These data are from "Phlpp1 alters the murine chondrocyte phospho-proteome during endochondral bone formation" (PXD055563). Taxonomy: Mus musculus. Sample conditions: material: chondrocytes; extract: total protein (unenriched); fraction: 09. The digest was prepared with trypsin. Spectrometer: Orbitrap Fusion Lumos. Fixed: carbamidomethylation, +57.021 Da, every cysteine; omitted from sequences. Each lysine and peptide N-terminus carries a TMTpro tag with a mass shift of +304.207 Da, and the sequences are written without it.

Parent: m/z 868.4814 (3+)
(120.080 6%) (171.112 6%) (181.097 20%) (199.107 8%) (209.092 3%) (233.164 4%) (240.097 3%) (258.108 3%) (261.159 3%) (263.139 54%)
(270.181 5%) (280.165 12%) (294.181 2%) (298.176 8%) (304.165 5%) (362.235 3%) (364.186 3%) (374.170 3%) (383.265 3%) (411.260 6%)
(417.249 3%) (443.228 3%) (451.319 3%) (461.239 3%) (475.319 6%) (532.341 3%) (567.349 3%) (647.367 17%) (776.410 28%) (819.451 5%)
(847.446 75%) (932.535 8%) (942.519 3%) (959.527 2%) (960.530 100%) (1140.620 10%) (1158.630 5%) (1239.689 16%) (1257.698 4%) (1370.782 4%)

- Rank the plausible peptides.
  * GIGDEALPTVLVGVFIEQPTPF (0.99)

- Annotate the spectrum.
  120.08: F immonium
171.11: internal-IG
181.10: internal-PT-H2O
199.11: internal-PT
233.16: internal-FI-CO
240.10: internal-EQ-H2O
258.11: internal-EQ
261.16: internal-FI
263.14: y2
270.18: internal-LVG
280.17: internal-PTV-H2O
298.18: internal-PTV
304.17: internal-GVF
362.24: b1
364.19: y3
411.26: internal-LPTV
417.25: internal-GVFI
443.23: y4-H2O
461.24: y4
475.32: b2
532.34: b3
567.35: internal-PTVLVG
647.37: b4
776.41: b5
819.45: a6
847.45: b6
932.54: a7
942.52: b7-H2O
960.53: b7
1140.62: b9-H2O
1158.63: b9
1239.69: b10-H2O
1257.70: b10
1370.78: b11

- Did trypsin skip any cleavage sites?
  Missed sites: 0.

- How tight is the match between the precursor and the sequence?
  m/z (calc) = 868.4812; error = +0.2 ppm.

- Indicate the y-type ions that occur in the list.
  y2, y3 and y4.